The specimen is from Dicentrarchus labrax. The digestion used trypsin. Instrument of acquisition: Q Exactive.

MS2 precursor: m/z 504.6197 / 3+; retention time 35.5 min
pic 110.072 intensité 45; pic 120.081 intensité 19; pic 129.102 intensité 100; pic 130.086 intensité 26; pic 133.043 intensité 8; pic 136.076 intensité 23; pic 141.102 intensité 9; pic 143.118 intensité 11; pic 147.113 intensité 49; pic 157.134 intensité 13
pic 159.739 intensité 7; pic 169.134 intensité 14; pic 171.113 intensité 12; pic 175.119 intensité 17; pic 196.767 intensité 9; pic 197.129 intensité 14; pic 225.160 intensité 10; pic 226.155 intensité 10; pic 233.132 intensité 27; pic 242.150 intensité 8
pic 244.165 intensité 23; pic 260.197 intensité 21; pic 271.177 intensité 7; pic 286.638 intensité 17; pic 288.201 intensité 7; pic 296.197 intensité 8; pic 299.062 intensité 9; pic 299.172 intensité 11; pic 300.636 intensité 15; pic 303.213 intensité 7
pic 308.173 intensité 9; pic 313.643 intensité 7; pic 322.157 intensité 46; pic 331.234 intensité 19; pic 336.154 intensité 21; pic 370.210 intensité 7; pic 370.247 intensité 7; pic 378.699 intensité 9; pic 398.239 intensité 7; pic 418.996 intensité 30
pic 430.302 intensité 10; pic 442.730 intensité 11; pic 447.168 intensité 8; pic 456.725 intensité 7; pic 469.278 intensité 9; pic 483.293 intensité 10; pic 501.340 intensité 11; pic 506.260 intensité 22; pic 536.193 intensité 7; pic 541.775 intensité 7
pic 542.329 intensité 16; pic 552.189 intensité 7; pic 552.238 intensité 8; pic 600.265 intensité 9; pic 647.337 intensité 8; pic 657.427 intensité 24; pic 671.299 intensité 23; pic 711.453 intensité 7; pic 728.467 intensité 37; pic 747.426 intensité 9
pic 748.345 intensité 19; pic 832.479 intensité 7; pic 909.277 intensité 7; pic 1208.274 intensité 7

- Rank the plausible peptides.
  GGPHNHAIAGVAVALK
Estimated probability: 99%

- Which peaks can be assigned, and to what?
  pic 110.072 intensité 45 imm H; pic 120.081 intensité 19 unknown; pic 129.102 intensité 100 y1-H2O; pic 130.086 intensité 26 y1-NH3; pic 133.043 intensité 8 unknown; pic 136.076 intensité 23 unknown; pic 141.102 intensité 9 unknown; pic 143.118 intensité 11 unknown; pic 147.113 intensité 49 y1; pic 157.134 intensité 13 unknown
pic 159.739 intensité 7 unknown; pic 169.134 intensité 14 unknown; pic 171.113 intensité 12 unknown; pic 175.119 intensité 17 unknown; pic 196.767 intensité 9 unknown; pic 197.129 intensité 14 unknown; pic 225.160 intensité 10 unknown; pic 226.155 intensité 10 unknown; pic 233.132 intensité 27 unknown; pic 242.150 intensité 8 int(IAG)
pic 244.165 intensité 23 unknown; pic 260.197 intensité 21 y2; pic 271.177 intensité 7 unknown; pic 286.638 intensité 17 unknown; pic 288.201 intensité 7 unknown; pic 296.197 intensité 8 unknown; pic 299.062 intensité 9 unknown; pic 299.172 intensité 11 int(AGVA); pic 300.636 intensité 15 b6++; pic 303.213 intensité 7 unknown
pic 308.173 intensité 9 unknown; pic 313.643 intensité 7 unknown; pic 322.157 intensité 46 unknown; pic 331.234 intensité 19 y3; pic 336.154 intensité 21 b7++; pic 370.210 intensité 7 unknown; pic 370.247 intensité 7 unknown; pic 378.699 intensité 9 unknown; pic 398.239 intensité 7 unknown; pic 418.996 intensité 30 unknown
pic 430.302 intensité 10 y4; pic 442.730 intensité 11 unknown; pic 447.168 intensité 8 unknown; pic 456.725 intensité 7 b10++; pic 469.278 intensité 9 unknown; pic 483.293 intensité 10 unknown; pic 501.340 intensité 11 y5; pic 506.260 intensité 22 b11++; pic 536.193 intensité 7 unknown; pic 541.775 intensité 7 b12++
pic 542.329 intensité 16 unknown; pic 552.189 intensité 7 unknown; pic 552.238 intensité 8 unknown; pic 600.265 intensité 9 b6; pic 647.337 intensité 8 unknown; pic 657.427 intensité 24 y7; pic 671.299 intensité 23 b7; pic 711.453 intensité 7 unknown; pic 728.467 intensité 37 y8; pic 747.426 intensité 9 unknown
pic 748.345 intensité 19 unknown; pic 832.479 intensité 7 unknown; pic 909.277 intensité 7 unknown; pic 1208.274 intensité 7 unknown